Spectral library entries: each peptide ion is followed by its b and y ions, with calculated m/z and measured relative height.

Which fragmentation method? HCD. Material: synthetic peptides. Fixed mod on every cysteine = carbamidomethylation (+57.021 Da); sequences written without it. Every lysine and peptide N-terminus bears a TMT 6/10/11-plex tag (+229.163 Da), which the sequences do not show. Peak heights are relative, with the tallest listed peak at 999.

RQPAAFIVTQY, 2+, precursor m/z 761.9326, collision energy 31
182.081: 60 = y1
310.140: 110 = y2
377.232: 90 = b5 2+
386.271: 70 = b1
411.187: 140 = y3
450.766: 569 = b6 2+
507.308: 999 = b7 2+
510.256: 20 = y4
514.330: 80 = b2
556.843: 809 = b8 2+
607.366: 480 = b9 2+
671.396: 420 = b10 2+
682.420: 40 = b4
900.525: 430 = b6
1013.609: 509 = b7
1112.678: 450 = b8
1213.725: 210 = b9
1341.784: 30 = b10

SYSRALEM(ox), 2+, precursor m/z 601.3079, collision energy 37
166.053: 466 = y1
295.096: 78 = y2
317.202: 133 = b1
362.203: 289 = b4 2+
397.722: 89 = b5 2+
454.264: 255 = b6 2+
480.266: 133 = b2
518.785: 710 = b7 2+
567.298: 999 = b3
722.350: 22 = y6
723.399: 22 = b4
885.413: 55 = y7
907.520: 111 = b6
1036.562: 89 = b7

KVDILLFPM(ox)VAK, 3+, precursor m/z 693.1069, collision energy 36
343.752: 20 = b2 2+
347.212: 30 = y4 2+
376.276: 150 = y1
395.738: 310 = y5 2+
401.265: 659 = b3 2+
447.313: 300 = y2
457.807: 360 = b4 2+
469.273: 40 = y6 2+
514.349: 999 = b5 2+
546.381: 270 = y3
570.891: 919 = b6 2+
587.428: 40 = b1
644.426: 230 = b7 2+
686.497: 20 = b2
692.952: 20 = b8 2+
693.417: 110 = y4
790.469: 290 = y5
801.523: 150 = b3
914.608: 130 = b4
937.538: 50 = y6
1027.692: 240 = b5
1050.622: 10 = y7
1140.776: 250 = b6
1287.844: 120 = b7

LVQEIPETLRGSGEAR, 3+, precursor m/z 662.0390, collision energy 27
175.119: 120 = y1
246.156: 999 = y2
343.254: 130 = b1
423.233: 20 = y8 2+
442.323: 80 = b2
473.757: 220 = y9 2+
570.381: 60 = b3
576.274: 70 = y6
586.805: 50 = y11 2+
643.347: 320 = y12 2+
699.424: 290 = b4
704.922: 40 = b10 2+
707.868: 10 = y13 2+
771.897: 60 = y14 2+
812.508: 90 = b5
821.431: 90 = y15 2+
869.980: 470 = b14 2+
905.499: 40 = b15 2+
1038.603: 40 = b7

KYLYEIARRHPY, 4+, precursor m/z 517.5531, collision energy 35
182.081: 100 = y1
279.134: 999 = y2
294.218: 120 = b1 2+
364.701: 30 = y5 2+
375.749: 120 = b2 2+
416.193: 100 = y3
432.291: 360 = b3 2+
456.762: 699 = y7 2+
499.306: 40 = b8 3+
521.283: 60 = y8 2+
551.340: 310 = b9 3+
572.294: 100 = y4
578.344: 839 = b5 2+
597.026: 70 = b10 3+
602.815: 110 = y9 2+
634.886: 70 = b6 2+
659.357: 90 = y10 2+
670.405: 90 = b7 2+
740.888: 130 = y11 2+
748.456: 60 = b8 2+

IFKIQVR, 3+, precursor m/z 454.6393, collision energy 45
175.119: 999 = y1
258.169: 10 = y4 2+
274.187: 120 = y2
343.254: 579 = b1
402.246: 130 = y3
424.294: 999 = b3 2+
436.798: 20 = y5 2+
480.836: 180 = b4 2+
490.323: 350 = b2
510.332: 80 = y6 2+
515.330: 160 = y4
544.865: 70 = b5 2+
1019.656: 50 = y6

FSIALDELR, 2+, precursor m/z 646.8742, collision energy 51
175.119: 999 = y1
288.203: 589 = y2
377.239: 440 = b1
417.246: 270 = y3
464.271: 709 = b2
532.273: 30 = y4
577.355: 430 = b3
645.357: 10 = y5
648.392: 370 = b4
716.394: 30 = y6
761.476: 40 = b5
829.478: 10 = y7
876.503: 110 = b6
916.510: 30 = y8

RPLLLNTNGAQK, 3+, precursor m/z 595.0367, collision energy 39
193.639: 22 = b1 2+
252.671: 76 = y2 2+
288.189: 22 = y3 2+
298.708: 130 = b3 2+
355.250: 271 = b4 2+
376.276: 999 = y1
386.271: 282 = b1
411.792: 304 = b5 2+
468.813: 749 = b6 2+
483.324: 43 = b2
504.334: 901 = y2
519.337: 358 = b7 2+
575.371: 380 = y3
576.359: 543 = b8 2+
596.408: 54 = b3
604.869: 456 = b9 2+
632.393: 858 = y4
640.388: 174 = b10 2+
704.417: 87 = b11 2+
709.492: 250 = b4
746.436: 402 = y5
822.576: 141 = b5
847.484: 206 = y6
936.619: 239 = b6
961.526: 109 = y7
1037.667: 65 = b7
1074.610: 33 = y8
1151.710: 43 = b8
1208.731: 22 = b9
1279.768: 33 = b10

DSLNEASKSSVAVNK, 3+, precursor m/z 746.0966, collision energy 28
345.197: 522 = b1
376.276: 477 = y1
432.229: 159 = b2
490.319: 601 = y2
545.313: 238 = b3
589.387: 409 = y3
645.911: 227 = y8 2+
652.367: 613 = b8 2+
659.356: 102 = b4
660.424: 601 = y4
689.427: 397 = y9 2+
695.883: 500 = b9 2+
724.945: 806 = y10 2+
739.399: 931 = b10 2+
759.493: 216 = y5
788.399: 397 = b5
788.933: 919 = b11 2+
824.451: 999 = b12 2+
846.488: 511 = y12 2+
859.436: 227 = b6
873.986: 397 = b13 2+
931.007: 216 = b14 2+
933.557: 284 = y7
946.546: 443 = y14 2+

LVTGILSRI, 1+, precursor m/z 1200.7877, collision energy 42
288.203: 30 = y2
343.254: 999 = b1
375.235: 70 = y3
442.323: 539 = b2
488.319: 60 = y4
543.370: 330 = b3
600.392: 759 = b4
713.476: 340 = b5
826.560: 140 = b6
913.592: 50 = b7
1069.693: 60 = b8

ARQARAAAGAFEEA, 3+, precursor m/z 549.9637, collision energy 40
219.098: 20 = y2
229.158: 10 = b2 2+
301.207: 20 = b1
406.756: 40 = b5 2+
442.275: 10 = b6 2+
457.308: 30 = b2
477.793: 30 = b7 2+
513.312: 40 = b8 2+
541.823: 380 = b9 2+
577.341: 999 = b10 2+
585.367: 10 = b3
650.875: 400 = b11 2+
715.397: 390 = b12 2+
779.918: 30 = b13 2+
1153.675: 10 = b10

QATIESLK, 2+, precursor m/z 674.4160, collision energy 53
358.229: 999 = b1
376.276: 280 = y1
429.266: 490 = b2
489.360: 50 = y2
530.314: 320 = b3
576.392: 50 = y3
643.398: 50 = b4
705.434: 20 = y4
772.440: 50 = b5

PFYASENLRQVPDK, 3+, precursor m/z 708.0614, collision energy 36
294.681: 10 = y3 2+
376.276: 160 = y1
474.291: 30 = b2
491.303: 20 = y2
588.355: 160 = y3
599.859: 40 = y8 2+
637.355: 30 = b3
654.351: 50 = b9 2+
687.424: 30 = y4
707.896: 160 = y10 2+
708.392: 999 = b4
718.380: 20 = b10 2+
743.415: 20 = y11 2+
767.914: 20 = b11 2+
795.424: 20 = b5
815.482: 20 = y5
824.946: 30 = y12 2+
873.954: 80 = b13 2+
898.481: 30 = y13 2+
924.466: 30 = b6
1038.509: 40 = b7
1151.593: 20 = b8